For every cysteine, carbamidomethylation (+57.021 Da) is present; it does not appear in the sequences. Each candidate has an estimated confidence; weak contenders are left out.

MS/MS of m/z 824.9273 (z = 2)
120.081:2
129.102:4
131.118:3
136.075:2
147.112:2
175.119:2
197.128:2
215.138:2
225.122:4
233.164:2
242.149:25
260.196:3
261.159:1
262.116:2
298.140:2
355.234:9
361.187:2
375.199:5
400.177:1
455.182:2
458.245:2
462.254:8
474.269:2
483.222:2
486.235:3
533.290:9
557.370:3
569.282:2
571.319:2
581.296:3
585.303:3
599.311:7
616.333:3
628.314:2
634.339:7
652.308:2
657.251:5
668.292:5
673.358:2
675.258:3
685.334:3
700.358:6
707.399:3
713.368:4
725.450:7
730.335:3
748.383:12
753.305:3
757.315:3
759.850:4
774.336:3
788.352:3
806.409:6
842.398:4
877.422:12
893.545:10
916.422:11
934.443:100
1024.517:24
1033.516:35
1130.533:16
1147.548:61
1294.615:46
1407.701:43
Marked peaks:
147.112 → y1 +K
260.196 → y2 +I
462.254 → y4 +SD
533.290 → y5 +A
634.339 → y6 +T
748.383 → y7 +N
877.422 → y8 +E
934.443 → y9 +G
1033.516 → y10 +V
1147.548 → y11 +N
1294.615 → y12 +F
1407.701 → y13 +L
242.149 → b2 +LQ
355.234 → b3 +L
129.102 → y1-H2O
616.333 → y6-H2O
1130.533 → y11-NH3
225.122 → b2-NH3
599.311 → b5-NH3
233.164 → LF-CO internal
261.159 → LF internal
262.116 → FN internal
361.187 → FNV internal
375.199 → LFN internal
474.269 → LFNV internal
120.081 → F immonium
Top candidate: LQLFNVGENTASDIK
Probability: 99%
Lower-ranked matches: none
Mods: none
Chemical formula: C72H117N19O25
Calculated mass: 1647.8468 Da
Precursor error: -4.1 ppm
Intensity explained: 74%
Cleavages seen: 12 of 14
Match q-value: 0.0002
Observed mass: 1647.840 Da
Residues whose order the peaks leave open: L1-Q2, S12-D13

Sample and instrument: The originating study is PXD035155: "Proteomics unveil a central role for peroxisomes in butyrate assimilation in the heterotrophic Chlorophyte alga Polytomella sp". Derived from Polytomella sp. SAG 198.80. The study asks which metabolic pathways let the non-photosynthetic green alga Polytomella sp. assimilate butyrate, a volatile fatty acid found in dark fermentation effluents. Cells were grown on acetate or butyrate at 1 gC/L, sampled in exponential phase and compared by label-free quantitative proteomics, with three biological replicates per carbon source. Conditions of this sample: strain: SAG 198.80; material: cells; medium: HBP medium with butyrate (1 gC/L); time: exponential growth phase. Digestion enzyme: trypsin. Instrument for these spectra: Q Exactive HF.